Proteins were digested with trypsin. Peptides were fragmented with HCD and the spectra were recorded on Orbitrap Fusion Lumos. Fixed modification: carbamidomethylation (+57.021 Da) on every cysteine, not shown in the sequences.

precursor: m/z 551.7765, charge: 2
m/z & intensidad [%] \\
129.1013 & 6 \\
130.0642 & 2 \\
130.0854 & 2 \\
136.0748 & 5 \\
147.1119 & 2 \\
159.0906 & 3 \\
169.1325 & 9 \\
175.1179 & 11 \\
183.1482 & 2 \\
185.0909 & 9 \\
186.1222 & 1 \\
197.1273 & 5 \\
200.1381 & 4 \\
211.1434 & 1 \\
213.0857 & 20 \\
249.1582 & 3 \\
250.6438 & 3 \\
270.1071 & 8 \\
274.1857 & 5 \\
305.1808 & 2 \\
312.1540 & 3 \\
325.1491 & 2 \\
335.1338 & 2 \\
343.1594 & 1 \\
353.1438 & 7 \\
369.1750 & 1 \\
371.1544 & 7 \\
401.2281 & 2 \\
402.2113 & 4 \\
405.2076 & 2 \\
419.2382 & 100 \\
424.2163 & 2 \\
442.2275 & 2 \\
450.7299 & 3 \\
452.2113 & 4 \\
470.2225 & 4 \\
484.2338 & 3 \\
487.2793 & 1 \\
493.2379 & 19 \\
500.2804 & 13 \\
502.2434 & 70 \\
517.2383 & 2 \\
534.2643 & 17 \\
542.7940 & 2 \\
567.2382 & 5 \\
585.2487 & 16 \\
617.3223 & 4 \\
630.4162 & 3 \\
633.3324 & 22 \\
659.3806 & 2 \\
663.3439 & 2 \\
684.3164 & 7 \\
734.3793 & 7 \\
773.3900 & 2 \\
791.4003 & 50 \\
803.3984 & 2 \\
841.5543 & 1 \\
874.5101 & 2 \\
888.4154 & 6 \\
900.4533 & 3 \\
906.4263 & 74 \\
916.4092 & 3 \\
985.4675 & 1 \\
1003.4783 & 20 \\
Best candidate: VPDGTVDPFR (very strong, 99%)
Mods: none
Elemental formula: C49H75N13O16
Calculated mass: 1101.5455 Da
Explained intensity: 83%
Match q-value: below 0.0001
Assignments:
m/z 175.1179: y1
m/z 419.2382: y3
m/z 534.2643: y4
m/z 633.3324: y5
m/z 734.3793: y6
m/z 791.4003: y7
m/z 906.4263: y8
m/z 1003.4783: y9
m/z 502.2434: y9 2+
m/z 197.1273: b2
m/z 312.1540: b3
m/z 369.1750: b4
m/z 470.2225: b5
m/z 684.3164: b7
m/z 401.2281: y3-H2O
m/z 402.2113: y3-NH3
m/z 517.2383: y4-NH3
m/z 773.3900: y7-H2O
m/z 888.4154: y8-H2O
m/z 985.4675: y9-H2O
m/z 493.2379: y9-H2O 2+
m/z 452.2113: b5-H2O
m/z 169.1325: a2
m/z 442.2275: a5
m/z 185.0909: internal PD-CO
m/z 213.0857: internal PD
m/z 270.1071: internal PDG
m/z 371.1544: internal PDGT
m/z 585.2487: internal PDGTVD